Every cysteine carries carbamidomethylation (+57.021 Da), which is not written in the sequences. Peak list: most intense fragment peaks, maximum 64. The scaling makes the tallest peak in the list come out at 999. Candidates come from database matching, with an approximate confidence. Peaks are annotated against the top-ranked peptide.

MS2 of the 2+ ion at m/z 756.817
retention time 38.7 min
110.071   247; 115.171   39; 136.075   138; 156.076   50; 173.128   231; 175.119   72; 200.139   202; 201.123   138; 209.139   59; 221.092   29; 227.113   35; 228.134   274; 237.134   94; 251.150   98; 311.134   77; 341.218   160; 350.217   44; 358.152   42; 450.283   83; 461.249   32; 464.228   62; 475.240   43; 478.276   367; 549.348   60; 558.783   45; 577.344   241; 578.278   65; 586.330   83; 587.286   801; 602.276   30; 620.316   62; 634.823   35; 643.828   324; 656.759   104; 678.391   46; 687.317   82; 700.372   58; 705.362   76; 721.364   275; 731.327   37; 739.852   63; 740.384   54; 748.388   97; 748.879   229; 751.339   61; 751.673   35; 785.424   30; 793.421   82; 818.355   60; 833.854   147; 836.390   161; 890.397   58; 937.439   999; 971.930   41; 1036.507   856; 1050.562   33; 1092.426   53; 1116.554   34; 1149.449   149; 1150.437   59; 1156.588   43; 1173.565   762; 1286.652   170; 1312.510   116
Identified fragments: 156.076 -> y1+, 227.113 -> y2+, 358.152 -> y3+, 602.276 -> y5+, 731.327 -> y6+, 818.355 -> y7+, 1092.426 -> y10+, 1149.449 -> y11+, 1312.510 -> y12+, 656.759 -> y12++, 201.123 -> b2+, 173.128 -> a2+, 110.071 -> Imm-H, 136.075 -> Imm-Y
Leading candidate: TVYGGGCSEMLMAH
Estimated confidence: 0.98
Modifications: only the fixed ones
Formula: C62H97N17O21S3
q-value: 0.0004
Protein match: T-complex protein 1 subunit beta (CCT2, P78371)
Measured neutral mass: 1511.619 Da
Order taken from the database: T1-V2, G5-C7, M10-L11

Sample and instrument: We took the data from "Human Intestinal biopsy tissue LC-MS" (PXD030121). The sample was taken from Homo sapiens. The sample: material: colon biopsy tissue; clinical group: severe ulcerative colitis; treatment: none (no infliximab history). Digestion enzyme: trypsin. Acquisition details: instrument Orbitrap Exploris 480, fragmentation HCD.